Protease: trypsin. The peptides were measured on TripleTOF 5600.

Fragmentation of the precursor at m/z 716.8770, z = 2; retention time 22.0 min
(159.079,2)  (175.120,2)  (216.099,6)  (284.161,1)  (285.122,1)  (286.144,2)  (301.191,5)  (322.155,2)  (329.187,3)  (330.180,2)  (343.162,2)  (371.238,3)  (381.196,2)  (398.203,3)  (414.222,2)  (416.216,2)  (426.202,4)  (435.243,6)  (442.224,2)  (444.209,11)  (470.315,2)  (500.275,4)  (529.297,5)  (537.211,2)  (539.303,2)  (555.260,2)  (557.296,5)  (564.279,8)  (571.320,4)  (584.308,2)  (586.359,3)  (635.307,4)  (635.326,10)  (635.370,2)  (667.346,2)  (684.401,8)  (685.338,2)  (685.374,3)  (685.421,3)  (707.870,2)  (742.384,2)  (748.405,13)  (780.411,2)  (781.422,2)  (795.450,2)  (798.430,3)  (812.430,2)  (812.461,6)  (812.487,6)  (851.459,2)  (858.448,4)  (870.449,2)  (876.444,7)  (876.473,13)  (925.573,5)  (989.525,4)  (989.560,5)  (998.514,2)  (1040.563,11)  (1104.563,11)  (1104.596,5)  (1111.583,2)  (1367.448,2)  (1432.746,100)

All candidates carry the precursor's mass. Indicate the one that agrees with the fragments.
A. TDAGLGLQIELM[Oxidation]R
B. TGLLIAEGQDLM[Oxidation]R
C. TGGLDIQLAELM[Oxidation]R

Answer: C (TGGLDIQLAELM[Oxidation]R).

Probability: 0.99
Peak labels:
m/z 175.120: y1
m/z 322.155: y2
m/z 435.243: y3
m/z 564.279: y4
m/z 635.326: y5
m/z 748.405: y6
m/z 876.473: y7
m/z 989.560: y8
m/z 1104.563: y9
m/z 159.079: b2
m/z 216.099: b3
m/z 329.187: b4
m/z 444.209: b5
m/z 557.296: b6
m/z 685.338: b7
m/z 798.430: b8
m/z 998.514: b10
m/z 1111.583: b11
m/z 571.320: y5-CH4SO
m/z 812.461: y7-CH4SO
m/z 858.448: y7-H2O
m/z 426.202: b5-H2O
m/z 667.346: b7-H2O
m/z 780.411: b8-H2O
m/z 781.422: b8-NH3
m/z 851.459: b9-H2O
m/z 301.191: a4
m/z 416.216: a5
m/z 529.297: a6
m/z 707.870: precursor-H2O²⁺
m/z 1432.746: precursor
m/z 343.162: int(GGLD)